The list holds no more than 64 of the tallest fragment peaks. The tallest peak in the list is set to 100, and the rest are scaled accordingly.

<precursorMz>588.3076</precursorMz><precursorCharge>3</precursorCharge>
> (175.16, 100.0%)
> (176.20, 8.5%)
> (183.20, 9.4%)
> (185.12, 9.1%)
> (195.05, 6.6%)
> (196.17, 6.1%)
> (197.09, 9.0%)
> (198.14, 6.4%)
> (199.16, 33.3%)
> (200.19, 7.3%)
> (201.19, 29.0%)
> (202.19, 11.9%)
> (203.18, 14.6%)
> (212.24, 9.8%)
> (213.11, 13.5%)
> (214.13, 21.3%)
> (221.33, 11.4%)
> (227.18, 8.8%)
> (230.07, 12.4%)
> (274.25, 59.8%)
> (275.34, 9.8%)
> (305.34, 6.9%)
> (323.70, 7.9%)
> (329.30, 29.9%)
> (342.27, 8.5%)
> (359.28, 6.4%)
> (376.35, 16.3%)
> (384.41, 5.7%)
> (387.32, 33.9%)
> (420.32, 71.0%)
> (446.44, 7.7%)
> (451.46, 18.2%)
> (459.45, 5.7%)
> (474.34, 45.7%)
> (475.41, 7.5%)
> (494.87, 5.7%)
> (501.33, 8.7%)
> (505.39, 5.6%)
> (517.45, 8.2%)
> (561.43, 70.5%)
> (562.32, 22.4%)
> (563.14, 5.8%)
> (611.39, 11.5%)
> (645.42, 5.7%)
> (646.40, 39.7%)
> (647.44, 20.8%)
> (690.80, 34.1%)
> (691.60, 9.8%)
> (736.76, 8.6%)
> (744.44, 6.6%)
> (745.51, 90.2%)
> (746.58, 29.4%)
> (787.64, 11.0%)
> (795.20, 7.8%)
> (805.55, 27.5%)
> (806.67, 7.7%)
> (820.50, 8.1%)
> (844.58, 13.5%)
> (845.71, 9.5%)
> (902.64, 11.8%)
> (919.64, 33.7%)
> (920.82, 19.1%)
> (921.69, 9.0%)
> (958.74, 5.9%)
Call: [+304.2054]-DPEVVNDESSLVR [very high, 99%]
Formula: C67[13C]7H123N20[15N]O28
Theoretical neutral mass: 1761.9052 Da
Error: -2.4 ppm
Bonds covered: 10 of 12
Source protein: Beta-secretase 2 (Bace2, Q6IE75)
Location: 498-510
Residues whose order the peaks leave open: D7-E8
Peak assignments:
| m/z | ion |
|---|---|
| 175.16 | y1 |
| 274.25 | y2 |
| 387.32 | y3 |
| 420.32 | b1 |
| 451.46 | y8-H2O++ |
| 474.34 | y4 |
| 475.41 | y4 isotope |
| 517.45 | b2 |
| 561.43 | y5 |
| 562.32 | y5 isotope |
| 645.42 | b9++ |
| 646.40 | b3 |
| 647.44 | b3 isotope |
| 745.51 | b4 or b11++ |
| 795.20 | b12++ |
| 805.55 | y7 |
| 806.67 | y7 isotope |
| 844.58 | b5 |
| 845.71 | b5 isotope |
| 919.64 | y8 |
| 920.82 | y8 isotope |
| 958.74 | b6 |

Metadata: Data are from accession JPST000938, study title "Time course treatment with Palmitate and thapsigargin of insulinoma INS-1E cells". Sample species: Rattus rattus. Sample details: material: INS-1E insulinoma cells; strain: INS-1E. Protein digestion was performed with trypsin. Fragmentation by CID; spectra measured on LTQ Orbitrap Velos. Fragment masses are of low resolution, good to about 0.5 m/z.